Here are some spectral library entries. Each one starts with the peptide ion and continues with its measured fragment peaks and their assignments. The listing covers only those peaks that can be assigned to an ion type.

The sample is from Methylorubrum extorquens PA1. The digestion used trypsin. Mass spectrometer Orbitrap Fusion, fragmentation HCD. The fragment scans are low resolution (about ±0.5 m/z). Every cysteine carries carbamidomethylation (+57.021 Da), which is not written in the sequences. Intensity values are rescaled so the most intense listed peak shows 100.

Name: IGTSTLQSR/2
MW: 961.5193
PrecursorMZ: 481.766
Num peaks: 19
143.2 31 a2
171.0 79 b2
175.2 34 y1
262.1 36 y2
272.1 27 b3
373.1 22 y3-NH3
390.2 48 y3
442.1 21 b5-H2O
460.2 74 b5
461.3 27 b5 isotope
472.7 48 prec-H2O 2+
503.2 58 y4
604.4 74 y5
691.5 78 y6
692.4 26 y6 isotope
792.5 44 y7
831.5 30 y8-H2O
849.5 100 y8
850.5 32 y8 isotope
Confidence: 0.99

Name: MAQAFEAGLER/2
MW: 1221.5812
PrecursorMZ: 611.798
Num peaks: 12
120.2 17 imm. F
175.1 70 y1 or a2
203.0 27 b2
331.1 57 b3
474.2 39 y4
545.3 66 y5
602.9 53 prec-H2O 2+
674.4 57 y6
821.5 100 y7
822.5 21 y7 isotope
892.6 82 y8
1003.6 15 y9-NH3
Confidence: 0.99

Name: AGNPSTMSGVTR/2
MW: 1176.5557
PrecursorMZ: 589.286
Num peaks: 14
129.1 14 b2
243.1 23 b3
276.1 7 y2
367.3 15 y7-H2O 2+
432.2 28 y4
468.2 100 y9 2+
519.3 37 y5
525.4 13 y10 2+
650.3 21 y6
751.4 43 y7
752.5 6 y7 isotope
838.5 21 y8
935.6 44 y9
936.5 28 y9 isotope
Confidence: 0.99

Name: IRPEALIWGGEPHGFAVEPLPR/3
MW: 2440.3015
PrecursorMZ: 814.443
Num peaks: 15
159.1 24 imm. W
482.3 45 y4
610.2 46 y11 2+
757.9 44 b14 2+
793.6 26 b7
808.5 60 prec-H2O 3+
831.2 46 b15 2+
866.7 44 b16 2+
928.6 18 y8
980.9 45 b18 2+
985.8 31 y9
1085.9 17 b20 2+
1087.1 47 y20 2+
1222.7 100 b11
1223.7 52 b11 isotope
Confidence: 0.99